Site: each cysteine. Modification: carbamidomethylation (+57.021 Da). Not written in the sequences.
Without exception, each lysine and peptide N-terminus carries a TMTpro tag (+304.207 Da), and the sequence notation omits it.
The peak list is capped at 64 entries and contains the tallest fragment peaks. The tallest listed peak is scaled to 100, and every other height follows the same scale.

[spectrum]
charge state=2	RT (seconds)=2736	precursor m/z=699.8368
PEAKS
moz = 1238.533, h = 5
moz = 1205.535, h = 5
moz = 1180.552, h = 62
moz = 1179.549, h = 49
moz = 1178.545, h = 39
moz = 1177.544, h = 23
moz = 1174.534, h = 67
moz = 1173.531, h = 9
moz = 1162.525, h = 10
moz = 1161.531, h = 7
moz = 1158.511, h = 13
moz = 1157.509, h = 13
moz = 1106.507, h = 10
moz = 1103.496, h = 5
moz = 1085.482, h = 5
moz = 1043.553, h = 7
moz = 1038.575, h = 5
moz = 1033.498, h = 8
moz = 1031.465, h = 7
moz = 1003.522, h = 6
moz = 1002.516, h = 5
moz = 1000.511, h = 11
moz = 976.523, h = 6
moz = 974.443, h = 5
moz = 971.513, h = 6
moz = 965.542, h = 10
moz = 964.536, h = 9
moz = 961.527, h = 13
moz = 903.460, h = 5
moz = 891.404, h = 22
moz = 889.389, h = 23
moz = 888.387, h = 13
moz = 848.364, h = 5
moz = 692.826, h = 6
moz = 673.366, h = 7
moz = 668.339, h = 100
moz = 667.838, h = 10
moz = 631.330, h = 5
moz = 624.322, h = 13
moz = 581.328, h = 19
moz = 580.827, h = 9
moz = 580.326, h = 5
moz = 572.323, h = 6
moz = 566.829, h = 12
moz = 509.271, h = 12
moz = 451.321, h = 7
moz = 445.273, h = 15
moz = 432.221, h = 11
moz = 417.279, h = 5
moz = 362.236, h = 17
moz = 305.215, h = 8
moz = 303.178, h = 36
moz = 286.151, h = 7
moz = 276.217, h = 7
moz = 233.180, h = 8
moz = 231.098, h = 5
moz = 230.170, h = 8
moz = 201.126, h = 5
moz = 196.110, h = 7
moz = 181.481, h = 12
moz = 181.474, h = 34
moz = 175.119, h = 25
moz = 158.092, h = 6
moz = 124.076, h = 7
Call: GM[Oxidation]PMTEEQR
Confidence in the match: 85%
Runners-up: none close
Mods: oxidation on M2
Elemental formula: C50[13C]7H96N14[15N]2O20S2
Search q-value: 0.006
Observed mass: 1397.659 Da
Order taken from the database: P3-E6
Fragment annotation:
  158.092 y1-NH3
  175.119 y1
  286.151 y2-NH3
  303.178 y2
  305.215 cleaved tag
  362.236 b1
  432.221 y3
  445.273 b2-CH4SO
  509.271 b2
  667.838 precursor-CH4SO 2+
  673.366 b4-CH4SO
  903.460 b6-CH4SO

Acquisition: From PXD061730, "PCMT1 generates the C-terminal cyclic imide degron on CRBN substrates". Species listed for the study: Homo sapiens and Mus musculus. The study tests whether the enzyme PCMT1 forms the C-terminal cyclic imide degron recognised by cereblon (CRBN), and how PCMT1 and CRBN regulate substrates such as GLUL and PPA1. The deposited runs are high-pH fractions of one TMT-multiplexed proteome of hippocampus from wild-type and Crbn knockout mice, with 4 mice per genotype. Recorded for this sample: run type: fraction series; material: hippocampus; tmt channels: wild type and Crbn knockout mice (4 each); fraction: 14. The enzyme used for digestion was trypsin. The peptide ions were fragmented by HCD; the mass spectrometer was Orbitrap Eclipse.